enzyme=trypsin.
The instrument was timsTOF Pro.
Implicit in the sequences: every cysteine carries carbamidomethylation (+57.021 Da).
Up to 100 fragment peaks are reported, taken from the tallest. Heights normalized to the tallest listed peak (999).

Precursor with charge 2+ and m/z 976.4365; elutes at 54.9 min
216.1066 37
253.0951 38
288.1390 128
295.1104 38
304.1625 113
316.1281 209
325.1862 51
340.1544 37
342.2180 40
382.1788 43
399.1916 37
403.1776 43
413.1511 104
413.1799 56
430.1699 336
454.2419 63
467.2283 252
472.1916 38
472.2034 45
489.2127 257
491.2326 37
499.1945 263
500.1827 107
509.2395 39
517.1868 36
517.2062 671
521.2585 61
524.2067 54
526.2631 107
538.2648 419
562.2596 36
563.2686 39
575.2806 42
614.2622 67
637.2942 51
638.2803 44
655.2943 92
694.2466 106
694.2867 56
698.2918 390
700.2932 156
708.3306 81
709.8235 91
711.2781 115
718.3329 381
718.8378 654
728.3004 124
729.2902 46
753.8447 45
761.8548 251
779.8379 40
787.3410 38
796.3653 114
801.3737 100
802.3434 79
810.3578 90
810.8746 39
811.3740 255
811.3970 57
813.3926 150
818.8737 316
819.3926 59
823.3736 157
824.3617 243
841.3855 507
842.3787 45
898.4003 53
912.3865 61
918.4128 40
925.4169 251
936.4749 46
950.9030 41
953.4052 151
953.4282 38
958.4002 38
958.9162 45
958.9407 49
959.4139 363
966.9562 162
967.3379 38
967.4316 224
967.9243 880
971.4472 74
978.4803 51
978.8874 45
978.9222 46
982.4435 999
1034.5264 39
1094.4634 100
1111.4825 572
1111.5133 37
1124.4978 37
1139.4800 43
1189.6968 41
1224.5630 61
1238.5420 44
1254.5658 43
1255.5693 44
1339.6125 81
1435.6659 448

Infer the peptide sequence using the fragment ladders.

The precursor m/z of 976.4365 at charge 2+ translates to a neutral mass of 1950.858 Da.

From the C-terminus, the y series, with water plus one proton (19.018) as its origin:
y2 304.1625: +285.1447 = a gap, perhaps E + R, or V + W
y3 467.2283: +163.0658 = Y
y4 538.2648: +71.0365 = A
y5 698.2918: +160.0270 = C(+57.02)
y6 811.3740: +113.0822 = L/I
y7 925.4169: +114.0429 = N
y8 982.4435: +57.0266 = G
y9 1111.4825: +129.0390 = E
y10 1224.5630: +113.0805 = L/I
y12 1435.6659: +211.1029 = a gap, perhaps N + P
Step from the last y ion to MH+: 516.20 = an unread stretch

b ladder, starting at 1.007 for a proton, read from the N-terminus:
b2 316.1281: +315.1208 = a gap, perhaps E + W
b3 430.1699: +114.0418 = N
b4 517.2062: +87.0363 = S
b5 614.2622: +97.0560 = P
b6 728.3004: +114.0382 = N
b7 841.3855: +113.0851 = L/I
b? 1254.5658: +413.1803 = an unread stretch

Partial sequence: [gap 315.1208]NSPNLEGNLCAY[gap 285.1447]. I and L are not distinguished.

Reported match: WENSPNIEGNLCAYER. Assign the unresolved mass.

WE weighs 315.122, for the gap of 315.1208.
ER weighs 285.144, for the gap of 285.1447.
The peptide's calculated mass is 1950.853 Da.

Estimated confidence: 0.99
Fragment matches: 288.1390 -> a2, 304.1625 -> y2, 316.1281 -> b2, 325.1862 -> int. PNI, 413.1511 -> b3-NH3, 413.1799 -> int. NSPN, 430.1699 -> b3, 467.2283 -> y3, 489.2127 -> a4, 499.1945 -> b4-H2O, 500.1827 -> b4-NH3, 517.2062 -> b4, 538.2648 -> y4, 614.2622 -> b5, 698.2918 -> y5, 709.8235 -> y12-NH3++, 711.2781 -> b6-NH3, 718.3329 -> y12++, 718.8378 -> y12++ isotope, 728.3004 -> b6, 761.8548 -> y13++, 810.3578 -> y14-NH3++, 811.3740 -> y6, 813.3926 -> a7, 818.8737 -> y14++, 823.3736 -> b7-H2O, 824.3617 -> b7-NH3, 841.3855 -> b7, 925.4169 -> y7, 953.4052 -> b8-NH3, 967.4316 -> precursor-H2O++, 967.9243 -> precursor-NH3++, 982.4435 -> y8, 1094.4634 -> y9-NH3, 1111.4825 -> y9, 1224.5630 -> y10, 1254.5658 -> b11, 1255.5693 -> b11 isotope, 1435.6659 -> y12